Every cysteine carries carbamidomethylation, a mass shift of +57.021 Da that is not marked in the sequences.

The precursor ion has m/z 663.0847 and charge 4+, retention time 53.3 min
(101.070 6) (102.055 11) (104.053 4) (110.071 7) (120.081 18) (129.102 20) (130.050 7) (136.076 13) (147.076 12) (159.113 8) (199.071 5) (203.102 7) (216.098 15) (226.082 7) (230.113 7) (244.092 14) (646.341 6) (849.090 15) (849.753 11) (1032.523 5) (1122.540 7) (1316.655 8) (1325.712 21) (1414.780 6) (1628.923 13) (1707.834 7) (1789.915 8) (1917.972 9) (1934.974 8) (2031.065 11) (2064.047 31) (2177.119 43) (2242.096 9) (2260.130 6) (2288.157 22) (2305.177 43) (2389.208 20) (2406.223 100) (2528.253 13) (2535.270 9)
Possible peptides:
1) NETQIEWFRAGSALNRMKELQQ [very likely, 90%]
Elemental formula: C114H181N35O36S; Monoisotopic mass: 2648.3129 Da; Precursor mass error: -1.2 ppm; Intensity explained: 66%; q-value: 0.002; Order not shown by the fragments: E6-Q21
Identified fragments: 101.07 [imm(Q)] | 102.06 [imm(E)] | 104.05 [imm(M)] | 120.08 [imm(F)] | 130.05 [y1-NH3+] | 147.08 [y1+] | 216.10 [a2+] | 226.08 [b2-H2O+] | 230.11 [int(TQ)] | 244.09 [b2+] | 1032.52 [y17++] | 1122.54 [b19-H2O++] | 1917.97 [y16-NH3+] | 2064.05 [y17+] | 2177.12 [y18+] | 2288.16 [y19-NH3+] | 2305.18 [y19+] | 2389.21 [y20-NH3+] | 2406.22 [y20+] | 2535.27 [y21+]

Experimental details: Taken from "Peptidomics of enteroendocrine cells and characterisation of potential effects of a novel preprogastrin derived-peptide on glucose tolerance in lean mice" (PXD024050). The biological source of the sample is Mus musculus. The peptides under study were measured in the absence of a protease digestion step. Instrument used: Q Exactive.